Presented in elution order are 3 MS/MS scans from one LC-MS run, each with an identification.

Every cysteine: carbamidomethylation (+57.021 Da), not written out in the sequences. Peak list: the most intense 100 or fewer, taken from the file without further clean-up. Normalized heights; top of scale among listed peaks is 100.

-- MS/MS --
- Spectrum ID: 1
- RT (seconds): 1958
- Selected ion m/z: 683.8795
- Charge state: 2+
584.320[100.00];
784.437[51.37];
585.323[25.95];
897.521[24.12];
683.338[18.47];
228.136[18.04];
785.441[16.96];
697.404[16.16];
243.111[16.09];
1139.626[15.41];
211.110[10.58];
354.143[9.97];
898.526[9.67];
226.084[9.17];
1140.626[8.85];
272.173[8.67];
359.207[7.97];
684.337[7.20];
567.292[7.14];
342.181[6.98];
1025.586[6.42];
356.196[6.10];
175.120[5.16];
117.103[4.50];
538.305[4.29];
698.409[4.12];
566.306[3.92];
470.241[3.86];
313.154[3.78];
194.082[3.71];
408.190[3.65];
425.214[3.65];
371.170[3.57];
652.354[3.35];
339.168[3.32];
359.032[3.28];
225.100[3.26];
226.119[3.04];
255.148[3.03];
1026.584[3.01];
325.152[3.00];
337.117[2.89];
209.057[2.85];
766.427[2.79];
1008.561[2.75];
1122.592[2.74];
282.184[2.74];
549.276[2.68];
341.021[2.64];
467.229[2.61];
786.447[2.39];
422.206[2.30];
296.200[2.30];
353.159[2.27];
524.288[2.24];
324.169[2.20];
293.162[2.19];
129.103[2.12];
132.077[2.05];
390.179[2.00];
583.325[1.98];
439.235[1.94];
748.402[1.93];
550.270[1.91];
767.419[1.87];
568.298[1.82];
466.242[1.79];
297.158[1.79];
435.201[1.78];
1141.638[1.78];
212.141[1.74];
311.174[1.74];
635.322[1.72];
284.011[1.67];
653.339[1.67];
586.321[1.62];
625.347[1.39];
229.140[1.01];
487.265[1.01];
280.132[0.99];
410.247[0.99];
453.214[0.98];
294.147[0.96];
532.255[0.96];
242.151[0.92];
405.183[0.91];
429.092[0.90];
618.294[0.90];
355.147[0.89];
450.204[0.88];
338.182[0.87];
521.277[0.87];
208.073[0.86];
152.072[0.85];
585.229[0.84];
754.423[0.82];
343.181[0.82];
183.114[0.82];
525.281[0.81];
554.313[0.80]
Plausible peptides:
* VQNQLSIPQSPR (secure, 99%)
Cleavages seen: 10 of 11
From protein: Serine/threonine-protein kinase 16 (STK16, O75716)
What each peak is: y1 (175.120), b2-NH3 (211.110), internal PQ (226.119), b2 (228.136), b2 13C (229.140), internal QL (242.151), internal QN (243.111), y2-NH3 (255.148), y2 (272.173), internal PQS (313.154), b3-H2O (324.169), b3-NH3 (325.152), b3 (342.181), b3 13C (343.181), internal NQL (356.196), y3 (359.207), internal QNQ (371.170), b4-NH3 (453.214), b4 (470.241), y4 (487.265), y5-H2O (566.306), y5-NH3 (567.292), y5-NH3 13C (568.298), b5 (583.325), y5 (584.320), y5 13C (585.323), y5 13C2 (586.321), y11-H2O^2 (625.347), y6 (697.404), y6 13C (698.409), y7-H2O (766.427), y7 (784.437), y7 13C (785.441), y7 13C2 (786.447), y8 (897.521), y8 13C (898.526), b9 (1008.561), y9 (1025.586), y9 13C (1026.584), y10-NH3 (1122.592), y10 (1139.626), y10 13C (1140.626), y10 13C2 (1141.638)

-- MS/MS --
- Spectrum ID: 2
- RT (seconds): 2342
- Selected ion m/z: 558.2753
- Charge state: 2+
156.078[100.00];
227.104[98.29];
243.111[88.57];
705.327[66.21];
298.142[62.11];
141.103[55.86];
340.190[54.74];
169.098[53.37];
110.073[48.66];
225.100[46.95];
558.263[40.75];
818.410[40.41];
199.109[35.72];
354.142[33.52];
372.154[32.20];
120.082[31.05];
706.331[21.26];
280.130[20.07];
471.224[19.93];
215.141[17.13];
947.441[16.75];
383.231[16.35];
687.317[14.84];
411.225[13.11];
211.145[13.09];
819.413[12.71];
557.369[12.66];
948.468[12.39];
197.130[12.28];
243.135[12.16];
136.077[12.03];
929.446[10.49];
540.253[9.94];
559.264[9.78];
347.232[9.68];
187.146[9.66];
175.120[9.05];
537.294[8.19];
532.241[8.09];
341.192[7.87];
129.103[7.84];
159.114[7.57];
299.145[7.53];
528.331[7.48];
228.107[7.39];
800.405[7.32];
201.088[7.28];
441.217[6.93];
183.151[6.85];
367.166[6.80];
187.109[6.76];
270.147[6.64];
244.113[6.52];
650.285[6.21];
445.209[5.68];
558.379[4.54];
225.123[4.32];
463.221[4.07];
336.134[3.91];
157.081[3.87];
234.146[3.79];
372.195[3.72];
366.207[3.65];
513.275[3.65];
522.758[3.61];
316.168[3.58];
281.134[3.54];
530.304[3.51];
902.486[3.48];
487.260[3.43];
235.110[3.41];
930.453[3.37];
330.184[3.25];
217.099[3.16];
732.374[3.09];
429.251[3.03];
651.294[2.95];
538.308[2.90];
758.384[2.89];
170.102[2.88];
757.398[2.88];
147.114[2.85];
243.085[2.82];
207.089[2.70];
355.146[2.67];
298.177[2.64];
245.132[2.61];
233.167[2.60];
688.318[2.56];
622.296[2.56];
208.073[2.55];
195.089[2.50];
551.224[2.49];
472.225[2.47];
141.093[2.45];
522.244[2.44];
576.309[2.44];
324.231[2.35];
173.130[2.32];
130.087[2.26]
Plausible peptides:
* APELFSVQ(deam)SH (secure, 99%)
Cleavages seen: 8 of 9
From protein: Serine/threonine-protein kinase 16 (STK16, O75716)
What each peak is: imm. H (110.073), imm. F (120.082), a2 (141.103), y1 (156.078), y1 13C (157.081), internal SV-CO (159.114), b2 (169.098), b2 13C (170.102), internal SV (187.109), internal PE-CO (199.109), internal EL-CO (215.141), internal FS-H2O (217.099), y2-H2O (225.100), internal PE (227.104), internal PE 13C (228.107), internal FS (235.110), y2 (243.111), internal EL (243.135), y2 13C (244.113), a3 (270.147), b3-H2O (280.130), b3-H2O 13C (281.134), b3 (298.142), b3 13C (299.145), internal PEL (340.190), internal PEL 13C (341.192), y3-H2O (354.142), y3-H2O 13C (355.146), y3 (372.154), a4 (383.231), b4 (411.225), internal FSVQ(deam) (463.221), y4 (471.224), y4 13C (472.225), internal PELF (487.260), y9^2 (522.758), y6-H2O (687.317), y6-H2O 13C (688.318), y6 (705.327), y6 13C (706.331), y7-H2O (800.405), y7 (818.410), y7 13C (819.413), y8-H2O (929.446), y8-H2O 13C (930.453)

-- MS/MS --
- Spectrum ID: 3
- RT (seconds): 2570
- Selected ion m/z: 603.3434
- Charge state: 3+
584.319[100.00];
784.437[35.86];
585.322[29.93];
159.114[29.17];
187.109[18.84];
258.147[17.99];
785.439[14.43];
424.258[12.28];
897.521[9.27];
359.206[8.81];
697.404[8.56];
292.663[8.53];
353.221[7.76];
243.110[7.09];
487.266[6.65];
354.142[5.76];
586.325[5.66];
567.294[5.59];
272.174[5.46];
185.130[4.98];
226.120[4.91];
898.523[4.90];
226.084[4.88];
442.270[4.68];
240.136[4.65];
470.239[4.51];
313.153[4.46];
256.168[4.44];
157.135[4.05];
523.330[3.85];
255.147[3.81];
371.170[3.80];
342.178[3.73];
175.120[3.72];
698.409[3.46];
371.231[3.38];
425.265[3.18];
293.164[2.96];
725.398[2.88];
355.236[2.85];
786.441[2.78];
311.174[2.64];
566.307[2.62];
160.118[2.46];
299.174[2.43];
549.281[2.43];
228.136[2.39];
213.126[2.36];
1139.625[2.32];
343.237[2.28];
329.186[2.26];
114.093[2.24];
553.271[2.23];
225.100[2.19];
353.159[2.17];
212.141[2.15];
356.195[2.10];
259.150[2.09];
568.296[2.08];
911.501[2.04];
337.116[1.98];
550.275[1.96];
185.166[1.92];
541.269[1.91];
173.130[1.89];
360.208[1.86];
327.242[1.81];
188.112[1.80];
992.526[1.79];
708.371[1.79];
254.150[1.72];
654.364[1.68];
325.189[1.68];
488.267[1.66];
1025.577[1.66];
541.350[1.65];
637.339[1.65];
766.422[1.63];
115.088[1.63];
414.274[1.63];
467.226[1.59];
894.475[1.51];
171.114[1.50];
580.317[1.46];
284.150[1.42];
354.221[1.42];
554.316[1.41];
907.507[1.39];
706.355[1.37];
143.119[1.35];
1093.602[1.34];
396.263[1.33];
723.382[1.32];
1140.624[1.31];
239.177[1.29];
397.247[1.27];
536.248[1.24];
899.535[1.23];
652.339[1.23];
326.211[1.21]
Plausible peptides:
* SVALAVQNQLSIPQSPR (secure, 99%)
Cleavages seen: 14 of 16
From protein: Serine/threonine-protein kinase 16 (STK16, O75716)
What each peak is: internal VA-CO (143.119), internal AL-CO (157.135), a2 (159.114), a2 13C (160.118), internal VA (171.114), y1 (175.120), internal AL (185.130), b2 (187.109), b2 13C (188.112), internal PQ (226.120), internal VQ (228.136), b3-H2O (240.136), internal QN (243.110), y2-NH3 (255.147), internal ALA (256.168), b3 (258.147), b3 13C (259.150), y2 (272.174), y5-NH3^2 (284.150), y5^2 (292.663), y5^2 13C (293.164), internal AVQ (299.174), internal QLS-H2O (311.174), internal PQS (313.153), internal QLS (329.186), y3-NH3 (342.178), a4 (343.237), b4-H2O (353.221), b4-H2O 13C (354.221), internal VALA (355.236), internal NQL (356.195), y3 (359.206), y3 13C (360.208), internal QNQ (371.170), b4 (371.231), a5 (414.274), b5-H2O (424.258), b5-H2O 13C (425.265), b5 (442.270), y4-NH3 (470.239), y4 (487.266), y4 13C (488.267), b6-H2O (523.330), y5-H2O (566.307), y5-NH3 (567.294), y5-NH3 13C (568.296), y5 (584.319), y5 13C (585.322), y5 13C2 (586.325), y6 (697.404), y6 13C (698.409), b8-NH3 (766.422), y7 (784.437), y7 13C (785.439), y7 13C2 (786.441), b9-NH3 (894.475), y8 (897.521), y8 13C (898.523), b9 (911.501), y9 (1025.577), b11-H2O (1093.602), y10 (1139.625), y10 13C (1140.624)

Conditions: Sampled organism(s): Homo sapiens. Fragmentation: HCD.